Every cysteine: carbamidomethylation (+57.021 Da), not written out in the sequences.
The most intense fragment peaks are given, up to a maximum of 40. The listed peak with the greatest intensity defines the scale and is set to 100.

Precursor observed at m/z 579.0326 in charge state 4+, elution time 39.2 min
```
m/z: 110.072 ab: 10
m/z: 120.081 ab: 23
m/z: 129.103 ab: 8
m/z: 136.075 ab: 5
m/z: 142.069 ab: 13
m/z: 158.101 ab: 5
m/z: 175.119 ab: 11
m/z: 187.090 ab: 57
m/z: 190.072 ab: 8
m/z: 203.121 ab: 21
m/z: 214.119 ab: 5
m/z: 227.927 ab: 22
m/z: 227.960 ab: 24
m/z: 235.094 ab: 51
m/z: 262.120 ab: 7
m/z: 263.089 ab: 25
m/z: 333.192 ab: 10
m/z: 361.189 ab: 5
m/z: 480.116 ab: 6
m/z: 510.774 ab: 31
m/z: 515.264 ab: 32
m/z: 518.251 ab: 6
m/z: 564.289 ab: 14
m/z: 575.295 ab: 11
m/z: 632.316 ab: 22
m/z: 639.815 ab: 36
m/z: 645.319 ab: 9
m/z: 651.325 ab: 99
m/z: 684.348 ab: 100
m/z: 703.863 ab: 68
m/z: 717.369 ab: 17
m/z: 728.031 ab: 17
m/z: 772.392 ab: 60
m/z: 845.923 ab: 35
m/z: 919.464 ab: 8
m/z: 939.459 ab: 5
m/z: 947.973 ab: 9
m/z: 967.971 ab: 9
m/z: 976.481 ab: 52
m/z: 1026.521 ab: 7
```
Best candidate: MMVGGFFHKEEFRPNAPYR
Match confidence: 99%
Lower-ranked matches: none
PTMs: none | Monoisotopic mass: 2312.0983 Da | Error: +1.3 ppm | Share of listed intensity explained: 80% | Cleavages seen: 13 of 18 | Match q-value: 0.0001 | Observed mass: 2312.101 Da | Order not fixed by the main ion series: F12-R13, P14-Y18
Peak labels:
y1: 175.119
y6: 717.369
y8^2+: 510.774
y9^2+: 575.295
y10^2+: 639.815
y11^2+: 703.863
y12^2+: 772.392
y12^3+: 515.264
y13^2+: 845.923
y13^3+: 564.289
y14^2+: 919.464
y15^2+: 947.973
y15^3+: 632.316
y16^2+: 976.481
y16^3+: 651.325
y17^3+: 684.348
y18^3+: 728.031
b2: 263.089
b9^2+: 518.251
y15-NH3^2+: 939.459
y16-NH3^2+: 967.971
a2: 235.094
int VGG: 214.119
int GGF: 262.120
int VGGF: 361.189
Imm-H: 110.072
Imm-F: 120.081
Imm-Y: 136.075

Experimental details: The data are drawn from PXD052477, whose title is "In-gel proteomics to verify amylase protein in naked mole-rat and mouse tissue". The study's record names Mus musculus and Heterocephalus glaber. Sample conditions: extract: in-gel tryptic digest. enzyme=trypsin. The mass spectrometer used was Orbitrap Exploris 480, with HCD as the fragmentation method.